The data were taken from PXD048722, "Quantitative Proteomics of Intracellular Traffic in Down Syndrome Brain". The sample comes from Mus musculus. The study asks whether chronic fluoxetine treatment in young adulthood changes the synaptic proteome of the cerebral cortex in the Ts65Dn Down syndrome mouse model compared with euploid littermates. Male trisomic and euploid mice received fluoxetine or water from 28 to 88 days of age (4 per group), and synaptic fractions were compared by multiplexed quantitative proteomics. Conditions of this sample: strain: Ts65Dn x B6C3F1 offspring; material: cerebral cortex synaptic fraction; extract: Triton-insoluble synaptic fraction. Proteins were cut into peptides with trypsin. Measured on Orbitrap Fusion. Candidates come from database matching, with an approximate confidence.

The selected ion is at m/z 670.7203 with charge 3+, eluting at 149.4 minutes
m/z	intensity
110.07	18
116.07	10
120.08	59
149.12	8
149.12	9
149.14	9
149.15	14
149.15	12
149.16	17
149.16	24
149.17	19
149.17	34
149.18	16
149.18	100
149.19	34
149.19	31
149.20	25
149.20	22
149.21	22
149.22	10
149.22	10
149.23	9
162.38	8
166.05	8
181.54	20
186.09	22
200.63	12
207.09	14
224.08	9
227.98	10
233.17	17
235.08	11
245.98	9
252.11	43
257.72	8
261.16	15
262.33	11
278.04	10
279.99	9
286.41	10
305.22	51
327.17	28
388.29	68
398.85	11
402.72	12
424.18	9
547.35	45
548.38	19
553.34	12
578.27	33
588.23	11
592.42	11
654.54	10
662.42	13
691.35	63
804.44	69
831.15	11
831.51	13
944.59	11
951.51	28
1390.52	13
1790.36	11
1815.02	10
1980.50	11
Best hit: HNPTGAILFLGQVNK(tmtpro)P [99%]
Mods: a TMTpro tag on K15 | Calculated monoisotopic mass: 2009.1383 Da | Precursor error: +0.4 ppm | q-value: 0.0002 | Protein match: Glia-derived nexin (Serpine2, Q07235) | Protein positions: 382-397 | Organism: Mus musculus | Measured neutral mass: 2009.139 Da | Order not shown by the fragments: H1-N2, T4-A6, L10-V13
Peak assignments: imm. H at 110.07; y_1 at 116.07; imm. F at 120.08; b_2-NH3 at 235.08; b_2 at 252.11; whole tag at 305.22; internal-PTGA at 327.17; b_8^2+ at 402.72; y_2 at 548.38; internal-PTGAIL at 553.34; b_6 at 578.27; y_3 at 662.42; b_7 at 691.35; b_8 at 804.44; y_13^2+ at 831.51; b_9 at 951.51